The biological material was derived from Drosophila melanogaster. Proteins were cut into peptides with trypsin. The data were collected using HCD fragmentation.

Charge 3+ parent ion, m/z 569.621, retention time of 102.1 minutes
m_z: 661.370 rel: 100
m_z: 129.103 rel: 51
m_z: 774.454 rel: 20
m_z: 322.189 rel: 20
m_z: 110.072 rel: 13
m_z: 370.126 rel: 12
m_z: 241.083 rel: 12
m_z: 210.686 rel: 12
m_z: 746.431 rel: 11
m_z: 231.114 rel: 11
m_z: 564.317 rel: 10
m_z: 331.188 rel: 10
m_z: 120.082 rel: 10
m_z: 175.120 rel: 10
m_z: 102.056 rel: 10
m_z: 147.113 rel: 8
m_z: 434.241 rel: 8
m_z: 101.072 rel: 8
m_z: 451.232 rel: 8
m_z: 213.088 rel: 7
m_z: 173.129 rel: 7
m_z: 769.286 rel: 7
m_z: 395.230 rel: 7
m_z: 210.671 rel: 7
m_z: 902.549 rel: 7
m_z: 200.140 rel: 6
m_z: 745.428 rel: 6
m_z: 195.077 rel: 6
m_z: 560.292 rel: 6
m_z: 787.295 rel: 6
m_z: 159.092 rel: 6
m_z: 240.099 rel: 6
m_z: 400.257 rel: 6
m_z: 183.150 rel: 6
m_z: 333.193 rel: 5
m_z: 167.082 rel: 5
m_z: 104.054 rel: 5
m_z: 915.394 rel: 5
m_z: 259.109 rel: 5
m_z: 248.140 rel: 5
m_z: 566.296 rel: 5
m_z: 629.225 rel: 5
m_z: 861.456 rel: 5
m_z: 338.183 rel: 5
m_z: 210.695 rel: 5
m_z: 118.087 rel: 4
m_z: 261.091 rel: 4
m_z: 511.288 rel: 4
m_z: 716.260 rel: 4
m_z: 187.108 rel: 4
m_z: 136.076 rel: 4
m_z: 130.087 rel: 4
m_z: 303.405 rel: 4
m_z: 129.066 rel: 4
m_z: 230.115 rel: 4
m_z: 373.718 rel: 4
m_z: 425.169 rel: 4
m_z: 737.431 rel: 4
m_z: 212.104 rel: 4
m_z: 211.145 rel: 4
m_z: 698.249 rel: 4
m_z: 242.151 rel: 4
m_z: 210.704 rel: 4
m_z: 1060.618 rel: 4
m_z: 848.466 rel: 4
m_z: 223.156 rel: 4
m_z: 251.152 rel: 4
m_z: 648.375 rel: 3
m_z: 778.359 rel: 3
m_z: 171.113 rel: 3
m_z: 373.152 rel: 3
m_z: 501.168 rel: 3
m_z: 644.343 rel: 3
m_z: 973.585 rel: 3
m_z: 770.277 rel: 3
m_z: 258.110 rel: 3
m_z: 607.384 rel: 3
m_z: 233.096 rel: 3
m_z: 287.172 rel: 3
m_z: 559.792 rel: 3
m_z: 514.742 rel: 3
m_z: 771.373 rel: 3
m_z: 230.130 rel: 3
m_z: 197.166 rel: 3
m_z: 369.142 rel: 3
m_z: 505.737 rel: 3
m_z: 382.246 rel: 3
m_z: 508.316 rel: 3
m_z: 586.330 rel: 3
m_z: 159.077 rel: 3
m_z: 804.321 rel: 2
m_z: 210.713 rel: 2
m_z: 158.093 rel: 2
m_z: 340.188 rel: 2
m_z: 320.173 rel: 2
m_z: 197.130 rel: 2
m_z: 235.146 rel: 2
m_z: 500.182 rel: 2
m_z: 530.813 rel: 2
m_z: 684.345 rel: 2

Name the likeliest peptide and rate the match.
1. QEEMESAKLPLEFR (99%)

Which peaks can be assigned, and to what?
175.120  y1
322.189  y2
451.232  y3
564.317  y4
661.370  y5
331.188  y5^2+
774.454  y6
902.549  y7
973.585  y8
1060.618  y9
530.813  y9^2+
258.110  b2
158.093  y1-NH3
644.343  y5-NH3
586.330  y10-H2O^2+
240.099  b2-H2O
241.083  b2-NH3
369.142  b3-H2O
370.126  b3-NH3
500.182  b4-H2O
501.168  b4-NH3
629.225  b5-H2O
716.260  b6-H2O
787.295  b7-H2O
915.394  b8-H2O
514.742  b9-H2O^2+
101.072  a1
230.115  a2
159.077  int(SA)
183.150  int(LP-CO)
200.140  int(AK)
211.145  int(LP)
233.096  int(EM-CO)
261.091  int(EM)
287.172  int(SAK)
340.188  int(PLE)
400.257  int(SAKL)
102.056  imm E
104.054  imm M
120.082  imm F

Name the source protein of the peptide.
NADH dehydrogenase [ubiquinone] 1 beta subcomplex subunit 7 (ND-B18, Q9VXZ0), residues 41 to 54.

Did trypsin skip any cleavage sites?
After K8; 1 in total.

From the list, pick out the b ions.
b2.